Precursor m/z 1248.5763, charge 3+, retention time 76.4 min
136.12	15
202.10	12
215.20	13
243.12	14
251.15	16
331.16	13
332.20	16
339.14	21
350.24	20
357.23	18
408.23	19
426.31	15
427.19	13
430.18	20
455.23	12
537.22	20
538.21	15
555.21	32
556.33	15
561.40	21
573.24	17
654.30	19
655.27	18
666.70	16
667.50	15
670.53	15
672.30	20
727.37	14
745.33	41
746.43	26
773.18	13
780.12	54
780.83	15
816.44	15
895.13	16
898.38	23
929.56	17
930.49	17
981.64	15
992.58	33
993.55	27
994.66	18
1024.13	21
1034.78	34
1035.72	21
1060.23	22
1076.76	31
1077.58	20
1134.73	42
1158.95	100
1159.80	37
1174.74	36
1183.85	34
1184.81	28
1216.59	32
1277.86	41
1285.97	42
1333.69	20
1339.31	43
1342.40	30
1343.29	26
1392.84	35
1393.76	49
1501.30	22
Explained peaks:
mz,ion
561.40,y5
745.33,y7 +PS
816.44,y8 +A
929.56,y9 +L
1076.76,y19^2+
1183.85,y21^2+ +VD
1277.86,y23^2+ +ST
1342.40,y24^2+ +E
1392.84,y25^2+ +T
243.12,b2 +EL
357.23,b3 +N
573.24,b5 +SE
672.30,b6 +V
1285.97,b23^2+
727.37,y7-H2O
1024.13,y18-H2O^2+
1174.74,y21-H2O^2+
339.14,b3-H2O
555.21,b5-H2O
654.30,b6-H2O
215.20,a2
895.13,y16^2+ or y24^3+
556.33,b5-H2O isotope
746.43,y7 isotope
Rank 1: ELNSEVASETESTVDSEFSRPQFEDLAPSPTSEK isolated at M+1
ID confidence: fair
Other contenders: ELNSEVASETESTVDSEFSRPQ(+0.98)FEDLAPSPTSEK [speculative]
Protein: Dystrobrevin alpha (Dtna, Q9D2N4)
Species: Mus musculus
Precursor neutral mass: 3742.707 Da (M+1 peak)

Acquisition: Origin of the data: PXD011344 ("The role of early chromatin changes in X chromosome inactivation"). Sample: Mus musculus. Sample conditions: strain: TX1072 female embryonic stem cell line or derived clone; material: embryonic stem cell nuclear extract; extract: anti-FLAG immunoprecipitation, on-bead digest. The digesting enzyme was trypsin. Instrument = Orbitrap Fusion; fragmentation = HCD. MS2 resolution: low (0.5 m/z tolerance).